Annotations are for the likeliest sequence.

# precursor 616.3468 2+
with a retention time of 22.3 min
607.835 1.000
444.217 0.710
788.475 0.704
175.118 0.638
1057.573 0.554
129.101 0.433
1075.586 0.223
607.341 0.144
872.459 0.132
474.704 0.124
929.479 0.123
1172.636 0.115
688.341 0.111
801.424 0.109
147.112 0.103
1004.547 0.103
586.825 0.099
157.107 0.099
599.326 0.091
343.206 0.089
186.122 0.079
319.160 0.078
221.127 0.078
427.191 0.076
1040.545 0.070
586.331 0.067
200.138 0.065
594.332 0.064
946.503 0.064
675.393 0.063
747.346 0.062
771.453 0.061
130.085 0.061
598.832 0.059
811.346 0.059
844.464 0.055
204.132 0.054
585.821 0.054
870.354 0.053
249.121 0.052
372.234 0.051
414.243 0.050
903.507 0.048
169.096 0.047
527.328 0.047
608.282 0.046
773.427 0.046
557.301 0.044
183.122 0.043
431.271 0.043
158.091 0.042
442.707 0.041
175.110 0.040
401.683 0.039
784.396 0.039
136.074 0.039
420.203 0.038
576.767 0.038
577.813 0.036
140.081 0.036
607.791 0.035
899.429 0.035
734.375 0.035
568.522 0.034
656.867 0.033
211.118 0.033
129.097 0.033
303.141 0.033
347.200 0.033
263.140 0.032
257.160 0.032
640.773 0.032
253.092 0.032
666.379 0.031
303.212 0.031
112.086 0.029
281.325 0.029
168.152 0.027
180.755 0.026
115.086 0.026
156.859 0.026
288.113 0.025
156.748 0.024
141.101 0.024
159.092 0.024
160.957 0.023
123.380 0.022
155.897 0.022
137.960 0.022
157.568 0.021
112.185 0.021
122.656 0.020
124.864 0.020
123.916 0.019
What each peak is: 175.118 y1 +R, 303.212 y2 +K, 431.271 y4 +AG, 675.393 y6 +ML, 788.475 y7 +L, 903.507 y8 +D, 1004.547 y9 +T, 1075.586 y10 +A, 444.217 b4, 557.301 b5 +L, 688.341 b6 +M, 801.424 b7 +L, 872.459 b8 +A, 929.479 b9 +G, 1057.573 b10 +K, 157.107 y1-H2O, 158.091 y1-NH3, 343.206 y3-NH3, 414.243 y4-NH3, 527.328 y5-NH3, 771.453 y7-NH3, 211.118 b2-NH3, 427.191 b4-NH3, 784.396 b7-NH3, 1040.545 b10-NH3, 773.427 a7, 844.464 a8, 607.341 precursor-H2O^2, 607.835 precursor-NH3^2, 186.122 int GK, 257.160 int AGK, 112.086 immonium R-NH3
Peptide candidates:
#1 RATDLMLAGKR [confident]
Monoisotopic mass: 1230.6867 Da; Protein match: Adenosylhomocysteinase (ahcY, A5FJK3); Protein's organism: Flavobacterium johnsoniae; Precursor neutral mass: 1230.679 Da; Residues whose order the peaks leave open: none

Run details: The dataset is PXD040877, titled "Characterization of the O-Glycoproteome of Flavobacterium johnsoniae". The sample was prepared from Flavobacterium johnsoniae UW101. Conditions of this sample: strain: UW101; material: soluble fraction; extract: SDS-PAGE gel bands, trypsin digest. Proteolysis: trypsin. Data were collected on Orbitrap Fusion Lumos.